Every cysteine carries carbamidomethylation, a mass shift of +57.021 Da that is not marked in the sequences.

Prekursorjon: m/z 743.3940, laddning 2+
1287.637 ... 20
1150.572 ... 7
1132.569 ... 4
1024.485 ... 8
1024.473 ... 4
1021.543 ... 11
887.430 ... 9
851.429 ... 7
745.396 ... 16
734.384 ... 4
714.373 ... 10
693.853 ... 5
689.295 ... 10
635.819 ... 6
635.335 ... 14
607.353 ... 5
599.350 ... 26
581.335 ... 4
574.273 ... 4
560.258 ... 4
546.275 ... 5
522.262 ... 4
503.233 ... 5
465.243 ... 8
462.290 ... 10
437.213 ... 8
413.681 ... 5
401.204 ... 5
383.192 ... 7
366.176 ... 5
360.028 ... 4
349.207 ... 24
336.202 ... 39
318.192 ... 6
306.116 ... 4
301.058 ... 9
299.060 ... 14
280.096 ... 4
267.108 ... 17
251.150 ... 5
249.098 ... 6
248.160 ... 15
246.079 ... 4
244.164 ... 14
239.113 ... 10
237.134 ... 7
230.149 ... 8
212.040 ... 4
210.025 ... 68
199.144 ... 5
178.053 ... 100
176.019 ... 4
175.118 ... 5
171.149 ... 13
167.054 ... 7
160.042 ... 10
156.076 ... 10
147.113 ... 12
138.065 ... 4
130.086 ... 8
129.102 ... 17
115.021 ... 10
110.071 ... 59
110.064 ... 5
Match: VVHEVTQAFAAASR
Assignment confidence: favoured, 75%
Could also be: n/a
Marked peaks: {"immonium H": 110.071, "a(2)": 171.149, "y(1)": 175.118, "b(2)": 199.144, "b(3)-18": 318.192, "b(3)": 336.202, "internal VHE": 366.176, "b(4)": 465.243, "y(12)-17(2+)": 635.819, "y(13)(2+)": 693.853, "precursor-18(2+)": 734.384, "y(10)": 1021.543, "y(11)-18": 1132.569, "y(11)": 1150.572, "y(12)": 1287.637}

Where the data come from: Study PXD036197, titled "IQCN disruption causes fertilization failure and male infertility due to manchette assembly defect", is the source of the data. Species of origin: Mus musculus. The study examines how loss of the IQ-motif protein IQCN causes sperm head defects and fertilization failure. Calmodulin was immunoprecipitated from testes of wild-type and Iqcn knockout mice (two per group) and co-precipitated proteins were quantified label-free by LC-MS to find calmodulin-binding proteins altered by IQCN loss. Recorded for this sample: strain: C57BL/6J; material: testis; time: 8 weeks of age; extract: calmodulin immunoprecipitation eluate. Proteins were digested with trypsin. MS used: Q Exactive HF. The software merged each recognised isotope cluster into one peak at charge 1.